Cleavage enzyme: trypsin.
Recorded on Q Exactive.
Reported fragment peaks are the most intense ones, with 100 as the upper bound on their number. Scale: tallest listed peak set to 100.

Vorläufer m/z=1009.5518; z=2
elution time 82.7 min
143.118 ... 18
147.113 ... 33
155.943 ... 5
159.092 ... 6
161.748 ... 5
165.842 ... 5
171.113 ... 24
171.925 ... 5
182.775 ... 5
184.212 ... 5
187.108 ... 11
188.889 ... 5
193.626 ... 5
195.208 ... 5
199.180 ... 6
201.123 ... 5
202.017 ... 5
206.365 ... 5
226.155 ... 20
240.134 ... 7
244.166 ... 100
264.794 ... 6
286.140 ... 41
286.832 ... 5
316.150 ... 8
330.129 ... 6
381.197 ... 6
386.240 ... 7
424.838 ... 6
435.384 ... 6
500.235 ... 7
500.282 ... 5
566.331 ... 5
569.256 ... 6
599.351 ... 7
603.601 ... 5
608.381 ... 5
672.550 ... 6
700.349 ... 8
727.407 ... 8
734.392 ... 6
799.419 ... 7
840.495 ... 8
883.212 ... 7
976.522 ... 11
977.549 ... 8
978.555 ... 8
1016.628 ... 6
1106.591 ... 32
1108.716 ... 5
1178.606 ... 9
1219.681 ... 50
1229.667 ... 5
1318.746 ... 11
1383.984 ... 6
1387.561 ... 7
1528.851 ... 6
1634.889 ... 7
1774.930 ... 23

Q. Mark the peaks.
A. 147.113: y1 +K; 244.166: y2 +P; 386.240: y4 +AA; 500.282: y5 +N; 599.351: y6 +V; 727.407: y7 +Q; 840.495: y8 +I; 977.549: y9 +H; 1106.591: y10 +E; 1219.681: y11 +I; 1318.746: y12 +V; 171.113: b2 +GL; 286.140: b3 +D; 500.235: b5 +VD; 700.349: b7 +SL; 799.419: b8 +V; 1178.606: b11 +IEH; 1774.930: b17; 226.155: y2-H2O; 569.256: b6-H2O; 143.118: a2; 201.123: internal-SL; 240.134: internal-AAP; 316.150: internal-DSL; 330.129: internal-DVD; 978.555: y9 13C

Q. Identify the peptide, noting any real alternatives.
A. GLDVDSLVIEHIQVNAAPK (prob. 99%)

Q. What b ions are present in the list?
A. b2, b3, b5, b7, b8, b11 and b17.

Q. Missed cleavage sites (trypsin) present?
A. It has none.